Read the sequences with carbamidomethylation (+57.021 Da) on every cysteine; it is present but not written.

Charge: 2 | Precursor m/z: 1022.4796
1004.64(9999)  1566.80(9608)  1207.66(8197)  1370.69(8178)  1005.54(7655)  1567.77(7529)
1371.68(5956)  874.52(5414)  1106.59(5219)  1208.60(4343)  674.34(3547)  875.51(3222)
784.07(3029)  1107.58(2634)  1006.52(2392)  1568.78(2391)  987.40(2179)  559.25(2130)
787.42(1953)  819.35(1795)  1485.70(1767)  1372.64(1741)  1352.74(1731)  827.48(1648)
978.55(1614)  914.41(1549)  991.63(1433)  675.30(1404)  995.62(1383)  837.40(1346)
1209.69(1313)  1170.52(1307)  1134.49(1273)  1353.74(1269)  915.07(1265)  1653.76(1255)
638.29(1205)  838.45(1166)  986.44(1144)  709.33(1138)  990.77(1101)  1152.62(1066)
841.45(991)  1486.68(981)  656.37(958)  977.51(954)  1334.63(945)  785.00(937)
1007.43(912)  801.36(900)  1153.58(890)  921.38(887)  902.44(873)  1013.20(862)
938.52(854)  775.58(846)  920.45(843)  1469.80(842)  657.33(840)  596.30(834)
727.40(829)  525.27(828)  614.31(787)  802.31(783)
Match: SESSSPVYTTMSLDGQNLK
How sure: 0.99
Competing matches: none
Modified residues: none; Molecular formula: C85H138N22O34S; Monoisotopic mass: 2042.9467 Da; Share of listed intensity explained: 65%; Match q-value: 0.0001; Precursor neutral mass: 2042.945 Da
Peak assignments: y5 at 559.25, b7-H2O or y6-H2O at 656.37, y6 or b7 at 674.34, y14²⁺ at 784.07, y7 at 787.42, b8-H2O at 819.35, y15²⁺ at 827.48, b8 at 837.40, y8 at 874.52, y8 iso1 at 875.51, y17²⁺ at 914.41, b9-H2O at 920.45, b9 at 938.52, y9 at 1005.54, y9 iso1 at 1006.52, y10 at 1106.59, y10 iso1 at 1107.58, b11 at 1170.52, y11 at 1207.66, y11 iso1 at 1208.60, y12 at 1370.69, y12 iso1 at 1371.68, y13 at 1469.80, b14 at 1485.70, b14 iso1 at 1486.68, y14 at 1566.80, y14 iso1 at 1567.77, y15 or b16-NH3 at 1653.76

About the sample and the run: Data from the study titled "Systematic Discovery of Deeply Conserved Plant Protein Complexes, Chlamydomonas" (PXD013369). The origin of the sample is Chlamydomonas reinhardtii. Sample details: run type: fraction series; material: whole cells; fraction: 50. The enzyme used for digestion was trypsin. Precursor fragmentation: CID. Fragments were measured at unit resolution, so match them within 0.5 m/z.